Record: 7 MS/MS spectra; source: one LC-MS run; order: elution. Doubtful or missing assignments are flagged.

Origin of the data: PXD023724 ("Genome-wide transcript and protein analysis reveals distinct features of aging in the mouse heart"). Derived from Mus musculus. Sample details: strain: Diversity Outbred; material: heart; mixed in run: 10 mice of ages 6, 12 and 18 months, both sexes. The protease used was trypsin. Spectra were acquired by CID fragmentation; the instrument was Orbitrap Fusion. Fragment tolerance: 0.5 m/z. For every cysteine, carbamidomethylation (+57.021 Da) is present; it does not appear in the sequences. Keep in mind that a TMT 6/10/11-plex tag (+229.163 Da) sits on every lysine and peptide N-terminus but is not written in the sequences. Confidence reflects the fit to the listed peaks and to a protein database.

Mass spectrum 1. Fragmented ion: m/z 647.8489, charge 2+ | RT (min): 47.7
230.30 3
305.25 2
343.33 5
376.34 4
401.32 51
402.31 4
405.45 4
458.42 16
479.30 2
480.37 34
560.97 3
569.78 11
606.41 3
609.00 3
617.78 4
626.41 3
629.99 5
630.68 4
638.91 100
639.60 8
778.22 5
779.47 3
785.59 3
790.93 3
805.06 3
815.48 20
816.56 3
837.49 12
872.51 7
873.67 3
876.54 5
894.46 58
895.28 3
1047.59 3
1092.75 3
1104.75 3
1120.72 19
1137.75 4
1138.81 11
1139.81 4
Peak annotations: 401.32 -> y3 +LIR; 815.48 -> y7; 343.33 -> b1 +L; 480.37 -> b2 +D[Cation:Na]; 779.47 -> b5 +GNQ; 894.46 -> b6 +D; 1120.72 -> b8 +LI; 626.41 -> y5-H2O; 876.54 -> b6-H2O; 638.91 -> precursor-H2O(2+); 402.31 -> y3 iso1; 816.56 -> y7 iso1; 895.28 -> b6 iso1
Best match: LDGNQDLIR with a sodium ion in place of a proton (+21.982 Da); the site is not settled
Probability: 0.90

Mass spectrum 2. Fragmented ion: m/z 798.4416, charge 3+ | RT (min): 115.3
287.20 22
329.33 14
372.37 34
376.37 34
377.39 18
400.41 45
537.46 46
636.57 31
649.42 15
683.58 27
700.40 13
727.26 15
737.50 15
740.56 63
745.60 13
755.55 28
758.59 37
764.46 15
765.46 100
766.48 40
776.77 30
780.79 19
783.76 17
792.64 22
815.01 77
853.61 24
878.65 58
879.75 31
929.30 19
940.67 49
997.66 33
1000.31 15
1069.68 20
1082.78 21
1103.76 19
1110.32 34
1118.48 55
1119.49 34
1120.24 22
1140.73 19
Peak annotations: none made
Best match: no peptide assigned

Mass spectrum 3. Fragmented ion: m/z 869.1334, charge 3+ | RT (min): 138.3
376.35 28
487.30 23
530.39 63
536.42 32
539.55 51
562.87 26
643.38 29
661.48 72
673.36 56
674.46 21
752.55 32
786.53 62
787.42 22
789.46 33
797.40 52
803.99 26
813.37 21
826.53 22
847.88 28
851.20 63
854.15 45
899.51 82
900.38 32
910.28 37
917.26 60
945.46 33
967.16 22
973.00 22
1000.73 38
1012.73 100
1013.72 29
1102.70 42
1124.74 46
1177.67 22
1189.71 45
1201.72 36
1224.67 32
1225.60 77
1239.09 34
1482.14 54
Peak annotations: none made
Best match: no confident match

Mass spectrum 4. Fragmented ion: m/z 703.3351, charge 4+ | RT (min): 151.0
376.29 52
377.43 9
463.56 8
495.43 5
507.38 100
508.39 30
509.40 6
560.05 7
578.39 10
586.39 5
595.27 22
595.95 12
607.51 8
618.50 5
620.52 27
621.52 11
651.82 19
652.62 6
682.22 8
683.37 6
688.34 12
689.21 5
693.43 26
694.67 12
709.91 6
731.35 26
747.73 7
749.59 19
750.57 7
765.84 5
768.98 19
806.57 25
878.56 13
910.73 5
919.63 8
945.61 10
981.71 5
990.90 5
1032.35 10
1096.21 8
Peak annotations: 376.29 -> y1 +K; 507.38 -> y2 +M; 620.52 -> y3 +L; 878.56 -> y5 +EE; 945.61 -> y14(2+); 910.73 -> b14(2+); 749.59 -> y4 or b4
Best match: M[Oxidation]MLQATGETITEDDIEELMK and a calcium ion in place of two protons (+37.947 Da), position not fixed by the fragments
Probability: 0.45
Other candidates: MM[Oxidation]LQATGETITEDDIEELMK with a calcium ion in place of two protons (+37.947 Da); the site is not settled (0.45)

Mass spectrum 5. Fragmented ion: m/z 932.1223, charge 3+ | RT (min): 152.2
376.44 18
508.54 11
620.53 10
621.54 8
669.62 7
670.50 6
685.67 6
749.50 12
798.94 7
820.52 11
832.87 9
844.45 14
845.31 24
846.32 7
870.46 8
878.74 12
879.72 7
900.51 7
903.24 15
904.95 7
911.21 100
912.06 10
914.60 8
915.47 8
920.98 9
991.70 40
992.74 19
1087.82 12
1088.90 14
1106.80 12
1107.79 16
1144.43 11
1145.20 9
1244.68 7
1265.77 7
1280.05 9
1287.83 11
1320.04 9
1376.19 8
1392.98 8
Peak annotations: 376.44 -> y1 +K; 620.53 -> y3 +LM; 878.74 -> y5 +EE; 991.70 -> y6 +I; 1106.80 -> y7 +D; 844.45 -> y12(2+); 1087.82 -> y17(2+); 1144.43 -> y18(2+) +L; 508.54 -> b2 +MM[Oxidation]; 820.52 -> b5 +LQA; 1107.79 -> b8 +TGE; 845.31 -> b13(2+); 749.50 -> y4 or b4; 879.72 -> y5 iso1; 992.74 -> y6 iso1
Best match: MM[Oxidation]LQATGETITEDDIEELMK and a sodium ion in place of a proton (+21.982 Da), position not fixed by the fragments
Probability: 0.50
Other candidates: M[Oxidation]MLQATGETITEDDIEELMK with a sodium ion in place of a proton (+21.982 Da); the site is not settled (0.40)

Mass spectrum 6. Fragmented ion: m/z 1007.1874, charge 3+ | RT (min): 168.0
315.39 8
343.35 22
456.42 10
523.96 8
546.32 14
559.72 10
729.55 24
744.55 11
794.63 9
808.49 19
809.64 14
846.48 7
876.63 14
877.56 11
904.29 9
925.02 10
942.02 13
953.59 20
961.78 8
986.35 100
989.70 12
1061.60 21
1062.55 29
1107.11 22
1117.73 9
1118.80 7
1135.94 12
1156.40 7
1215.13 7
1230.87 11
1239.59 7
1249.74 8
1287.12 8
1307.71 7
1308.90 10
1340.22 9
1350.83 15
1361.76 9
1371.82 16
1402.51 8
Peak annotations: 808.49 -> y5; 794.63 -> y13(2+); 1239.59 -> y22(2+); 343.35 -> b1 +L; 456.42 -> b2 +I; 729.55 -> b5 +SGE; 876.63 -> b6 +F; 989.70 -> b7 +I; 523.96 -> b8(2+) +G; 1117.73 -> b9 +A; 1230.87 -> b10 +L; 1156.40 -> b21(2+); 315.39 -> a1; 961.78 -> a7; 1118.80 -> b9 iso1
Best match: LISGEFIGALAMSEPNAGSDVVSM[Oxidation]K with a sodium ion in place of a proton (+21.982 Da); the site is not settled
Probability: 0.40
Other candidates: something unlisted (0.60)

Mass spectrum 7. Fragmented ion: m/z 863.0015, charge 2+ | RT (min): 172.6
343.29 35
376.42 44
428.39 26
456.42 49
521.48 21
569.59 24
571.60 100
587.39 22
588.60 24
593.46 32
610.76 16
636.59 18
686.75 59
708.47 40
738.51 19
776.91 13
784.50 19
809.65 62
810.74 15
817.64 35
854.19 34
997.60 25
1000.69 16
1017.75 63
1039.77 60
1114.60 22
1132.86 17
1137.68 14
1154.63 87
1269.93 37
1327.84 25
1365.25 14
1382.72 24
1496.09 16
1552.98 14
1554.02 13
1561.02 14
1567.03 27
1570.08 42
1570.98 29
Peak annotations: none made
Best match: unidentified